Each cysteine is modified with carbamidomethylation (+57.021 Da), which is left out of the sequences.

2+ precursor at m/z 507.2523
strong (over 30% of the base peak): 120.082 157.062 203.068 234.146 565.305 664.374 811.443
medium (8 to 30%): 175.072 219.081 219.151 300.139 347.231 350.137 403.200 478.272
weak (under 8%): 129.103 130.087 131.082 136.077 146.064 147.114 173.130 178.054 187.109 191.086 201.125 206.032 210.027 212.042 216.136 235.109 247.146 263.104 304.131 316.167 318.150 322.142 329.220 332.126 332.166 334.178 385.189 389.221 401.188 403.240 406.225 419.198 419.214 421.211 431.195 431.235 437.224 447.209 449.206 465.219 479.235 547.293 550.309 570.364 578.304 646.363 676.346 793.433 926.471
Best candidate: SDFVSMISK
Conf.: 0.99
PTMs: none
Calculated mass: 1012.4899 Da
Bond coverage: 8 of 8
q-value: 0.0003
Order not fixed by the main ion series: none
Fragment annotation:
ion	m/z
y1+	147.114
y2+	234.146
y3+	347.231
y4+	478.272
y5+	565.305
y6+	664.374
y7+	811.443
y7++	406.225
y8+	926.471
b2+	203.068
b3+	350.137
b4+	449.206
y1-H2O+	129.103
y1-NH3+	130.087
y2-H2O+	216.136
y3-H2O+	329.220
y5-H2O+	547.293
y6-H2O+	646.363
y7-H2O+	793.433
b3-H2O+	332.126
b4-H2O+	431.195
a2+	175.072
a3+	322.142
a4+	421.211
int(IS-CO)	173.130
int(VS)	187.109
int(SM-CO)	191.086
int(IS)	201.125
int(SM)	219.081
int(FV-CO)	219.151
int(DF-CO)	235.109
int(FV)	247.146
int(DF)	263.104
int(VSM-H2O)	300.139
int(FVS-H2O)	316.167
int(VSM)	318.150
int(SMI)	332.166
int(FVS)	334.178
int(SMIS)	419.198
int(VSMI)	431.235
int(FVSM)	465.219
Imm-F	120.082

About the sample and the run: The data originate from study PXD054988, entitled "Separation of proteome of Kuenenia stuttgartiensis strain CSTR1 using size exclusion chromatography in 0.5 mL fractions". Sample organism: Candidatus Kuenenia stuttgartensis. Conditions of this sample: run type: fraction series; strain: CSTR1; material: cell extract; extract: size exclusion fraction F3 (0.5 mL); fraction: F3. For digestion, trypsin was used. Fragmentation was carried out by HCD, with Orbitrap Fusion as the instrument.